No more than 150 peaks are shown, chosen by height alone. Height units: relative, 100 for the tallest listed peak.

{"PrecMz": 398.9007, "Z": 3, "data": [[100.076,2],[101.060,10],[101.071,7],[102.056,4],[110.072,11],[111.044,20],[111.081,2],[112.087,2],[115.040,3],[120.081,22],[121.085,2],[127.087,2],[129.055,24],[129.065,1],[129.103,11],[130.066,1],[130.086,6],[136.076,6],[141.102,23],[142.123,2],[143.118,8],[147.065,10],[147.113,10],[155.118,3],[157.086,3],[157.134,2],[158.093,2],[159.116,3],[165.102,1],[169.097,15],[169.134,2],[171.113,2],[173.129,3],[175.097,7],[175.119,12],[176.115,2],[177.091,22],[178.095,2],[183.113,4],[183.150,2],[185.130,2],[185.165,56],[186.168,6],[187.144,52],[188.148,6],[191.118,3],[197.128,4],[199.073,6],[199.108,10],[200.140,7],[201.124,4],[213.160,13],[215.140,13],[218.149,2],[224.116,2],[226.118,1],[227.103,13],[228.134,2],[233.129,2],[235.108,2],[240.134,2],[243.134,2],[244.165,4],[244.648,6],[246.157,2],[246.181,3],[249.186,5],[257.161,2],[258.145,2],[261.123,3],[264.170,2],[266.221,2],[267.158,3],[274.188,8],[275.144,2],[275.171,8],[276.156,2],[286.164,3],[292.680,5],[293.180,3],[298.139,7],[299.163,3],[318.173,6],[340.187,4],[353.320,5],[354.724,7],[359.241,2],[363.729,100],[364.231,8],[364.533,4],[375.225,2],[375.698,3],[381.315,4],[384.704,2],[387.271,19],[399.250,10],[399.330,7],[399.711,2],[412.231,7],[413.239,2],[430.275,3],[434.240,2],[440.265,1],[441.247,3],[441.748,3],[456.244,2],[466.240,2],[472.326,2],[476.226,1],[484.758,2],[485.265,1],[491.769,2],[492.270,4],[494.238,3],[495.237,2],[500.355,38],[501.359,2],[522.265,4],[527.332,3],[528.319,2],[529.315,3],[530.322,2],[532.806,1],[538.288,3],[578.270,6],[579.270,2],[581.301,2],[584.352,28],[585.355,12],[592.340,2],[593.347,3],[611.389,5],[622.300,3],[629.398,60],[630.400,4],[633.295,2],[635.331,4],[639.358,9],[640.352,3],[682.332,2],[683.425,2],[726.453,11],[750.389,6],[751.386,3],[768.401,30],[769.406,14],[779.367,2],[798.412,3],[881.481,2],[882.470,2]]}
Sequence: LVTIENIHGAK (very high)
PTMs: none
Backbone bonds with an ion: 8 of 10
Protein match: Bacterial regulatory, tetR family protein (C7S16_6887, A0AAW9CUV0)
Neutral mass: 1193.680 Da
Residues the ladder does not order: L1-V2, N6-I7
Peak identities:
Imm-E 102.056
Imm-H 110.072
y1-H2O+ 129.103
y1-NH3+ 130.086
y1+ 147.113
a2+ 185.165
a2+ iso1 186.168
y2-H2O+ 200.140
y2-NH3+ 201.124
b2+ 213.160
y2+ 218.149
y3-H2O+ 257.161
y3-NH3+ 258.145
y3+ 275.171
y7-H2O++ 375.698
y7++ 384.704
y4+ 412.231
y8++ 441.247
y9++ 491.769
y6+ 639.358
y7-H2O+ 750.389
y7-H2O+ iso1 751.386
y7+ 768.401
y7+ iso1 769.406
y8+ 881.481

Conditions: Species in the dataset: Homo sapiens and Burkholderia thailandensis. Cleavage enzyme: trypsin. Instrument for these spectra: Q Exactive.